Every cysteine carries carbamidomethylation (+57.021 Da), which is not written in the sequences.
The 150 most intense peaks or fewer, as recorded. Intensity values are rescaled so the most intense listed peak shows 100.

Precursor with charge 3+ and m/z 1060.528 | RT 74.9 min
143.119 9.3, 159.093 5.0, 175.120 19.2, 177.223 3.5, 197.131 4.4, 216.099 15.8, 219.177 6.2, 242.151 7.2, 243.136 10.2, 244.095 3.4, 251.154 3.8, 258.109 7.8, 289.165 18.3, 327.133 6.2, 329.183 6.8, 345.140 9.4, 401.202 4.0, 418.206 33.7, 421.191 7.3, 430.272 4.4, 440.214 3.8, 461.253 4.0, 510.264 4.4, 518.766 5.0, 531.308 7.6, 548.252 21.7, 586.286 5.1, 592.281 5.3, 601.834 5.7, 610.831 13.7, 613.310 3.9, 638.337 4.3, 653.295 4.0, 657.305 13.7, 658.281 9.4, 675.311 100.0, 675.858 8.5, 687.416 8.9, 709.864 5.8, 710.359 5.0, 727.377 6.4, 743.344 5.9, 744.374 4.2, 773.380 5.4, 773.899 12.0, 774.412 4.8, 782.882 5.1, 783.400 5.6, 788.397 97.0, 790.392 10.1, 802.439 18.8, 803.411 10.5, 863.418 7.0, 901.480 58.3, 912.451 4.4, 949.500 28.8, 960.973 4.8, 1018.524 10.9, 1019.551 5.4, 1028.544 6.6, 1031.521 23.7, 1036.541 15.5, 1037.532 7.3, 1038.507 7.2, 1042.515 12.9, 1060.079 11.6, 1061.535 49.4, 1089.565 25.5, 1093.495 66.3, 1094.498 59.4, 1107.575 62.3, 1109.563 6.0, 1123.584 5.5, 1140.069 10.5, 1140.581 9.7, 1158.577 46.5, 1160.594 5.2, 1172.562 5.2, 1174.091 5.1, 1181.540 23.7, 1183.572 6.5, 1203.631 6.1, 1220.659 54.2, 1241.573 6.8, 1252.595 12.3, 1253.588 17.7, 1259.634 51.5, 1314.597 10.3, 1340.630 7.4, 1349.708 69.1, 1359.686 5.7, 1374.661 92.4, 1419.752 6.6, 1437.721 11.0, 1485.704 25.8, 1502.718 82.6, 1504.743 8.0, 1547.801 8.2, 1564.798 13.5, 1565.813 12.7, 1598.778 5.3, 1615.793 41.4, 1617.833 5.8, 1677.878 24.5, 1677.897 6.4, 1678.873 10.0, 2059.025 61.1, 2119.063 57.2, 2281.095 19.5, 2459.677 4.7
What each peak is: 175.120 (y1 +R); 289.165 (y2 +N); 418.206 (y3 +E); 675.311 (y5 +QE); 788.397 (y6 +L); 901.480 (y7 +L); 1158.577 (y9 +QE); 1259.634 (y10 +T); 1374.661 (y11 +D); 1502.718 (y12 +Q); 1615.793 (y13 +L); 1031.521 (y26³⁺); 687.416 (b6); 802.439 (b7 +D); 949.500 (b8 +F); 1036.541 (b9 +S); 518.766 (b9²⁺); 1107.575 (b10 +A); 1220.659 (b11 +L); 610.831 (b11²⁺); 1349.708 (b12 +E); 1564.798 (b14 +SQ); 1677.878 (b15 +L); 960.973 (b17²⁺ +QD); 1140.069 (b20²⁺ +TQE); 657.305 (y5-H2O); 658.281 (y5-NH3); 1485.704 (y12-NH3); 743.344 (y12-NH3²⁺); 1598.778 (y13-NH3); 863.418 (y14-H2O²⁺); 1018.524 (b9-H2O); 510.264 (b9-NH3²⁺); 1089.565 (b10-H2O); 1203.631 (b11-NH3); 601.834 (b11-H2O²⁺); 709.864 (b13-H2O²⁺); 773.899 (b14-H2O²⁺); 1437.721 (b25-NH3²⁺); 216.099 (internal SQ); 242.151 (internal QL); 243.136 (internal LE); 244.095 (internal QD); 258.109 (internal QE); 327.133 (internal ESQ-H2O); 329.183 (internal SQL); 345.140 (internal ESQ); 430.272 (internal SKLT); 143.119 (imm(K(ac))); 710.359 (b13-H2O²⁺ M+1); 1565.813 (b14 M+1); 1678.873 (b15 M+1)
Peptide candidates:
1. SSKLTK[+42.0106]DFSALESQLQDTQELLQEENR (80%)
2. SSK[+42.0106]LTKDFSALESQLQDTQELLQEENR (5%)
The fragments leave the site open.
Source protein: Myosin-9 (MYH9, P35579)

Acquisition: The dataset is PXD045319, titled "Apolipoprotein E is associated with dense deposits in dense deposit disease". Biological source: Homo sapiens. Sample details: material: laser-microdissected glomeruli (FFPE kidney biopsy); clinical group: C3 glomerulonephritis. The digesting enzyme was trypsin.